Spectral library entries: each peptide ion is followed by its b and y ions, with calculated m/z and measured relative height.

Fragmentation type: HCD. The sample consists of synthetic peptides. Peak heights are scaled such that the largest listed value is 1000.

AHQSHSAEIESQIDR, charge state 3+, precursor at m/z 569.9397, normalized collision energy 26
175.119 100 "y1+"
209.103 330 "b2+"
281.130 90 "b5++"
290.146 100 "y2+"
309.664 50 "y5++"
324.646 200 "b6++"
337.162 70 "b3+"
360.165 230 "b7++"
374.185 30 "y6++"
403.230 160 "y3+"
424.194 20 "b4+"
424.686 1000 "b8++"
430.727 70 "y7++"
481.228 430 "b9++"
531.289 160 "y4+"
545.749 530 "b10++"
561.253 70 "b5+"
574.283 10 "y10++"
589.265 90 "b11++"
618.321 760 "y5+"
642.813 50 "y11++"
648.285 30 "b6+"
653.295 50 "b12++"
686.329 70 "y12++"
709.837 30 "b13++"
719.322 60 "b7+"
747.363 770 "y6+"
750.358 310 "y13++"
767.350 40 "b14++"
818.887 30 "y14++"
848.365 350 "b8+"
860.447 270 "y7+"
961.449 90 "b9+"
989.490 200 "y8+"
1060.527 90 "y9+"
1090.491 40 "b10+"
1147.559 50 "y10+"

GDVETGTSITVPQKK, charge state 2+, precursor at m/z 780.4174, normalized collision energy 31
147.113 30 "y1+"
272.124 150 "b3+"
275.208 70 "y2+"
401.167 90 "b4+"
403.266 20 "y3+"
500.319 1000 "y4+"
502.214 60 "b5+"
559.236 30 "b6+"
580.338 80 "y11++"
599.388 90 "y5+"
644.859 40 "y12++"
660.284 30 "b7+"
694.393 70 "y13++"
700.435 150 "y6+"
813.519 60 "y7+"
900.551 140 "y8+"
961.447 20 "b10+"
1001.599 80 "y9+"
1058.620 250 "y10+"
1159.668 170 "y11+"
1288.711 50 "y12+"

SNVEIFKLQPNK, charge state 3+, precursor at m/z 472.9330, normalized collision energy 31
147.113 120 "y1+"
202.082 1000 "b2+"
261.156 160 "y2+"
301.151 80 "b3+"
358.208 820 "y3+"
364.227 180 "y6++"
430.193 20 "b4+"
437.761 400 "y7++"
486.267 100 "y4+"
494.303 420 "y8++"
558.824 310 "y9++"
599.351 420 "y5+"
608.358 200 "y10++"
665.380 30 "y11++"
727.446 430 "y6+"
874.515 440 "y7+"
987.599 140 "y8+"
1116.641 50 "y9+"